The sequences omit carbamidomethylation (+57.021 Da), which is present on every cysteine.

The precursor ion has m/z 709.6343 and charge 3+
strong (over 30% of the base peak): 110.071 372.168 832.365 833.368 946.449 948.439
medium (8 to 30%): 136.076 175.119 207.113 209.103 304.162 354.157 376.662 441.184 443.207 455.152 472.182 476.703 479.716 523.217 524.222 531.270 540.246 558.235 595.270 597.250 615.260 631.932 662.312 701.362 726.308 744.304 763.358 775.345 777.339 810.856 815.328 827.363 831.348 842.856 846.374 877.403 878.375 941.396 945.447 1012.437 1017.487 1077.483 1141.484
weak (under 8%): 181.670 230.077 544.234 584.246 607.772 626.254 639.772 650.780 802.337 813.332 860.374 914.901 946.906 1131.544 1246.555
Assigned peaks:
- 175.12: y1 +R
- 524.22: y4 +M[+15.9949]MA
- 595.27: y5 +A
- 726.31: y6 +M
- 827.36: y7 +T
- 941.40: y8 +N
- 1012.44: y9 +A
- 1141.48: y10 +E
- 639.77: y11 2+ +H
- 777.34: y14 2+ +SST
- 842.86: y15 2+ +M
- 878.38: y16 2+ +A
- 946.91: y17 2+ +H
- 372.17: b3 +AYH
- 443.21: b4 +A
- 558.24: b10 2+
- 650.78: b12 2+ +AN
- 802.34: b15 2+ +TMA
- 531.27: y5-CH4SO
- 662.31: y6-CH4SO
- 763.36: y7-CH4SO
- 877.40: y8-CH4SO
- 948.44: y9-CH4SO
- 1077.48: y10-CH4SO
- 607.77: y11-CH4SO 2+
- 810.86: y15-CH4SO 2+
- 846.37: y16-CH4SO 2+
- 914.90: y17-CH4SO 2+
- 354.16: b3-H2O
- 831.35: b8-H2O
- 207.11: a2
- 110.07: imm(H)
- 136.08: imm(Y)
Possible sequences:
- AYHAMSSTHEANTMAM[+15.9949]MAR, probability 55%
- AYHAMSSTHEANTMAMM[+15.9949]AR, probability 45%
Localization is not certain.
Species: Mycobacterium tuberculosis; Precursor neutral mass: 2125.881 Da
Probably mixed in: GNDNALGPCVDER, charge 2, m/z 708.81; its peaks: y2 304.16, b5 472.18, y6 775.35, y7 832.37, y8 945.45

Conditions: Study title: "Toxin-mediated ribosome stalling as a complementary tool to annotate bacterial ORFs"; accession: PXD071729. Source species: Mycobacterium tuberculosis H37Rv. Digested with trypsin. Instrument used: Orbitrap Eclipse.